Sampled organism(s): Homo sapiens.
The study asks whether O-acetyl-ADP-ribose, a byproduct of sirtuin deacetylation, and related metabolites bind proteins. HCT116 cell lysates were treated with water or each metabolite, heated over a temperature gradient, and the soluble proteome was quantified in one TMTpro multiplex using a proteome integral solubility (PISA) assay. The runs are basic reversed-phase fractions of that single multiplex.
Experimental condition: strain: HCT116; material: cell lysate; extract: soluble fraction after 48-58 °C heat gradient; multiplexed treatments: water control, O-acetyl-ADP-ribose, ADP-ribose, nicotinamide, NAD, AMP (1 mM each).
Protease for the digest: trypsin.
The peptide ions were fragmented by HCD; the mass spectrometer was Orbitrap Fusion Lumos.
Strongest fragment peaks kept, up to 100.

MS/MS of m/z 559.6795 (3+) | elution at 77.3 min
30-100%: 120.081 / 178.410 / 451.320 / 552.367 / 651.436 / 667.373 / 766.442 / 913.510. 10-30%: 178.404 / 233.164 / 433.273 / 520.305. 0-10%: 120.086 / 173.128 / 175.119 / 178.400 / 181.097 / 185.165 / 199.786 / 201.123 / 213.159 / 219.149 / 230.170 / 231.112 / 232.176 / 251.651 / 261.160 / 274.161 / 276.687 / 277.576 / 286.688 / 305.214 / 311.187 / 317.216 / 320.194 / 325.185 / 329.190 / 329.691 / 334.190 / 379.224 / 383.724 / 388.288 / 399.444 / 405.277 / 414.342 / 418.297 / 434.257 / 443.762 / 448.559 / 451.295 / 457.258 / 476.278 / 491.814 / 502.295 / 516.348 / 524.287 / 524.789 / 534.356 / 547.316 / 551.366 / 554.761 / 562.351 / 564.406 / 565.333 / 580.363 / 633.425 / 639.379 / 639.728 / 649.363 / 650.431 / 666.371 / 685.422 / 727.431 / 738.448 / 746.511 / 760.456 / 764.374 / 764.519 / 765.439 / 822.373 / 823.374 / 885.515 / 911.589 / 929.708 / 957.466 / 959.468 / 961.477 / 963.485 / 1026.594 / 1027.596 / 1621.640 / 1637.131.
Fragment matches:
| m/z | ion |
|---|---|
| 120.081 | immonium F |
| 173.128 | internal VT-CO |
| 185.165 | internal IV-CO |
| 201.123 | internal VT |
| 213.159 | internal IV |
| 233.164 | internal FI-CO |
| 261.160 | internal FI |
| 276.687 | y2^2+ |
| 305.214 | intact tag |
| 317.216 | y3-H2O^2+ |
| 405.277 | a1 |
| 433.273 | b1 |
| 451.320 | y1 |
| 502.295 | b2-H2O |
| 520.305 | b2 |
| 534.356 | y2-H2O |
| 552.367 | y2 |
| 633.425 | y3-H2O |
| 639.379 | a3 |
| 649.363 | b3-H2O |
| 651.436 | y3 |
| 667.373 | b3 |
| 738.448 | a4 |
| 746.511 | y4-H2O |
| 764.519 | y4 |
| 766.442 | b4 |
| 885.515 | a5 |
| 911.589 | y5 |
| 913.510 | b5 |
| 1026.594 | b6 |
| 1027.596 | b6 M+1 |
Leading candidate: [TMTpro]-QSFVFIVTK[TMTpro]
Conf.: 0.99
Close rivals: nothing close
Elemental formula: C68[13C]14H131N13[15N]4O19 | Matched intensity: 78%